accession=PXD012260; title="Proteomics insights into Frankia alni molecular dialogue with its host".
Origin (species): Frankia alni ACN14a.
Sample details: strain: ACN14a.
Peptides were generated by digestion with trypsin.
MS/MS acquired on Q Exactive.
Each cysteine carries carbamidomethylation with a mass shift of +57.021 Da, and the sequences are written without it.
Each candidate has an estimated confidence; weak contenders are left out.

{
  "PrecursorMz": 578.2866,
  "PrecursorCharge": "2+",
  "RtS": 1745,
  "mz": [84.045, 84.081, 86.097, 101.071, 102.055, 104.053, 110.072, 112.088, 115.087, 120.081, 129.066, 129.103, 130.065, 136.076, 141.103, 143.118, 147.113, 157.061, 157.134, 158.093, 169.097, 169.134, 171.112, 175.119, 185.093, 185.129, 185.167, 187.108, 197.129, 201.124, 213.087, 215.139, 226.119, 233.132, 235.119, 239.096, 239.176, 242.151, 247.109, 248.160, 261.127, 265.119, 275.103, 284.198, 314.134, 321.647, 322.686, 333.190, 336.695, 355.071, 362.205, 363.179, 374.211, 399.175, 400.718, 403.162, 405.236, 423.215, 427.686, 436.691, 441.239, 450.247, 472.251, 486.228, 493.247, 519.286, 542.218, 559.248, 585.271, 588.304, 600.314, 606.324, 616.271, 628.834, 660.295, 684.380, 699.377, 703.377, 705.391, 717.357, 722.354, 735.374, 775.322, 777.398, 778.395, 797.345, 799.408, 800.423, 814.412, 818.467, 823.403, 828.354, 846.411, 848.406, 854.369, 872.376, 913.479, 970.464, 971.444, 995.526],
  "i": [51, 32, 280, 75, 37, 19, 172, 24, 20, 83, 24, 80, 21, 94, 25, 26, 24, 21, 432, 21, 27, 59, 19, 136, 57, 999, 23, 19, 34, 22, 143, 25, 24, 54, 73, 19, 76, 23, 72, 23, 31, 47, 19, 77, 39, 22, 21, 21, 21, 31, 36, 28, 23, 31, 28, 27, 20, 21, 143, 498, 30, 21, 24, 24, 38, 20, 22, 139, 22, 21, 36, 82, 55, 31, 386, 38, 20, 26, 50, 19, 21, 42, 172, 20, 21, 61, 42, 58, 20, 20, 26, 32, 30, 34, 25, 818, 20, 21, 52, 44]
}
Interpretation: ALVPDTPRDDG
Confidence in the match: 0.99
Bond coverage: 5 of 10; Source protein: Esterase/lipase (FRAAL5088, Q0RFL4); Position in protein: 255-265
Matched peaks:
86.097,imm. L/I
112.088,imm. R-NH3
157.134,a2
169.134,internal VP-CO
185.093,internal PD-CO
185.129,b2
197.129,internal VP
213.087,internal PD
284.198,b3
314.134,internal PDT
321.647,y6-H2O(2+)
427.686,y8-H2O(2+)
436.691,y8(2+)
486.228,y9(2+)
542.218,y5-NH3
559.248,y5
660.295,y6
775.322,y7
854.369,y8-H2O
872.376,y8
971.444,y9